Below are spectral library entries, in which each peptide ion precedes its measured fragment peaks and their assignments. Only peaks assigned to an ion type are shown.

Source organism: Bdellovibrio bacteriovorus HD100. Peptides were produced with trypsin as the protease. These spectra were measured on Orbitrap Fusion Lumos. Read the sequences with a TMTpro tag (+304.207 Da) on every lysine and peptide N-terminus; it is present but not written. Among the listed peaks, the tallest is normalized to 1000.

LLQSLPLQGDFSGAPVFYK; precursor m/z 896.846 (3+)
[169.1329,252] <int PV-CO>
[197.1277,204] <int PV>
[211.1434,90] <int LP>
[301.1140,80] <int QGD>
[339.2019,181] <int PLQ>
[344.1942,75] <int PVF>
[390.3034,71] <a1>
[396.2235,63] <int PLQG>
[418.2962,271] <b1>
[451.3183,514] <y1>
[479.2879,118] <y5^2>
[511.2481,332] <int PLQGD>
[531.3803,213] <b2>
[614.3793,487] <y2>
[659.4375,312] <b3>
[728.4600,274] <b4-H2O>
[746.4697,575] <b4>
[761.4476,573] <y3>
[831.5623,100] <a5>
[841.5435,480] <b5-H2O>
[859.5529,1000] <b5>
[957.5692,777] <y5>
[1069.6886,130] <b7>
[1085.6283,60] <y7>
[1086.6293,74] <y7+i>
Estimated confidence: confident

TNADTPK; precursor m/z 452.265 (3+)
[217.0818,42] <int DT>
[274.6902,748] <y2^2>
[305.2145,649] <cleaved tag>
[325.2143,32] <y3^2>
[373.7220,46] <y4-H2O^2>
[406.2621,205] <b1>
[492.3109,40] <a2>
[502.2955,53] <b2-H2O>
[520.3053,628] <b2>
[548.3730,1000] <y2>
[563.3478,105] <a3>
[591.3426,335] <b3>
[649.4220,48] <y3>
[689.3447,37] <b4-NH3>
[706.3694,656] <b4>
[746.4337,34] <y4-H2O>
[779.4196,53] <a5>
[807.4173,75] <b5>
Estimated confidence: probable

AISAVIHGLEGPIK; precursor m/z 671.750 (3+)
[110.0711,431] <H immonium>
[251.1494,35] <int IH>
[305.2142,52] <cleaved tag>
[308.1713,114] <int IHG>
[376.2517,126] <b1>
[437.2137,85] <int HGLE>
[451.3197,462] <y1>
[489.3372,104] <b2>
[498.8112,264] <b7^2>
[527.3218,646] <b8^2>
[576.3671,135] <b3>
[577.8459,170] <y8^2>
[583.8642,104] <b9^2>
[647.4043,617] <b4>
[661.4562,362] <y3>
[676.8962,68] <b11^2>
[677.3961,105] <b11^2+i>
[718.4776,674] <y4>
[746.4723,1000] <b5>
[829.5089,89] <y5-H2O>
[847.5198,221] <y5>
[859.5560,696] <b6>
[960.6033,101] <y6>
[1017.6249,292] <y7>
[1154.6826,105] <y8>
Estimated confidence: confident

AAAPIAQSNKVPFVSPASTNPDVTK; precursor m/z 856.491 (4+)
[213.0865,116] <int PD>
[245.1277,66] <int PF>
[256.1283,64] <int SPA>
[305.2138,64] <cleaved tag>
[312.1546,65] <int PDV>
[344.1960,53] <int VPF>
[376.2510,81] <b1>
[431.2278,67] <int PFVS>
[432.2609,237] <y5^2>
[447.2879,97] <b2>
[451.3192,295] <y1>
[471.2187,66] <int PASTN>
[518.3248,402] <b3>
[552.3664,525] <y2>
[651.4344,259] <y3>
[728.4612,166] <b5>
[733.4522,49] <int SNKV>
[766.4610,135] <y4>
[780.9697,456] <b10^2>
[799.4987,130] <b6>
[821.9948,54] <b11-NH3^2>
[830.5038,1000] <b11^2>
[863.5137,745] <y5>
[927.5541,56] <b7>
[952.5640,138] <b13^2>
[977.5573,60] <y6>
[1002.0984,170] <b14^2>
[1036.6077,51] <b15-H2O^2>
[1045.6147,167] <b15^2>
[1660.0044,46] <b11>
Estimated confidence: confident